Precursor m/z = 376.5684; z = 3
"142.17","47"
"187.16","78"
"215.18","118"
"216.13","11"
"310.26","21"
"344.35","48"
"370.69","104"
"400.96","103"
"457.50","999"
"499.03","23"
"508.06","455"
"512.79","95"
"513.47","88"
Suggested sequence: ITLLVQERR, probability 0.99
PTMs: none
Share of listed intensity explained: 89%
Neutral mass: 1126.683 Da
Order not fixed by the main ion series: V5-R9
Labelled peaks:
"142.17","47" = ?
"187.16","78" = a2
"215.18","118" = b2
"216.13","11" = ?
"310.26","21" = b3-18
"344.35","48" = y5^2+
"370.69","104" = precursor-18^3+
"400.96","103" = y6^2+
"457.50","999" = y7^2+
"499.03","23" = y8-18^2+
"508.06","455" = y8^2+
"512.79","95" = ?
"513.47","88" = ?

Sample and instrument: Instrument and fragmentation method: Orbitrap Fusion ETD, CID. The fragment scans are low resolution (about ±0.5 m/z). Origin: chemical peptide synthesis.